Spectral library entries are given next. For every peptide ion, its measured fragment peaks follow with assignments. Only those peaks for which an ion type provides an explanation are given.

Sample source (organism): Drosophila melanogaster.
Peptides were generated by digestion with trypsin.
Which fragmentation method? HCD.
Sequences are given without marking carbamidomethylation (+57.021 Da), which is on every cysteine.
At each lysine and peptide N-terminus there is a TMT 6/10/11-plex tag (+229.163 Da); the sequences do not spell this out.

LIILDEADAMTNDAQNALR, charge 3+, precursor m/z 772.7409
456.34, 100 [b2]
569.42, 94 [b3]
797.53, 66 [b5]
343.25, 63 [b1]
230.17, 37 [whole tag]
672.38, 35 [y6]
175.12, 35 [y1]
682.51, 30 [b4]
245.08, 29 [internal DE]
315.26, 21 [a1]
102.06, 17 [immonium E]
1002.50, 14 [y9]
926.58, 14 [b6]
229.12, 13 [internal LD]
1112.64, 13 [b8]
158.09, 13 [y1-NH3]
473.28, 12 [y4]
217.08, 12 [internal DE-CO]
428.34, 12 [a2]
901.45, 11 [y8]
787.41, 11 [y7]
104.05, 11 [immonium M]
271.18, 10 [y2-NH3]
541.43, 9 [a3]
187.07, 9 [internal AD]
359.24, 9 [y3]
331.12, 8 [internal TND]
288.20, 8 [y2]
314.15, 7 [internal AQN]
230.08, 7 [internal ND]
159.08, 7 [internal AD-CO]
298.10, 7 [internal DEA-H2O]
601.34, 7 [y5]
200.10, 6 [internal AQ]
316.11, 6 [internal DEA]
456.26, 6 [y4-NH3]
216.10, 5 [internal TN]
1133.54, 5 [y10]
243.11, 5 [internal QN]
385.18, 4 [internal AQNA]
186.09, 4 [internal NA]
654.51, 4 [a4]
301.11, 4 [internal NDA]
584.32, 4 [y5-NH3]
342.20, 4 [internal ILD]
655.35, 3 [y6-NH3]
898.58, 3 [a6]
299.17, 3 [internal NAL]
112.09, 3 [immonium R-NH3]
402.16, 3 [internal TNDA]
233.10, 3 [internal MT]
P(correct): 0.99

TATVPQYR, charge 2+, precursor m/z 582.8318
602.37, 100 [b4]
503.30, 94 [b3]
546.27, 77 [y4-NH3]
226.12, 76 [internal PQ]
230.17, 75 [whole tag]
175.12, 65 [y1]
136.08, 47 [immonium Y]
563.29, 45 [y4]
834.45, 34 [y7]
158.09, 29 [y1-NH3]
402.26, 26 [b2]
331.22, 25 [b1]
574.38, 24 [a4]
485.29, 23 [b3-H2O]
321.16, 21 [y2-NH3]
389.18, 20 [internal PQY]
827.48, 16 [b6]
198.12, 15 [internal PQ-CO]
303.22, 15 [a1]
662.36, 15 [y5]
475.31, 13 [a3]
112.09, 13 [immonium R-NH3]
763.41, 12 [y6]
338.18, 10 [y2]
573.83, 8 [prec-H2O^2+]
799.49, 7 [a6]
P(correct): 0.99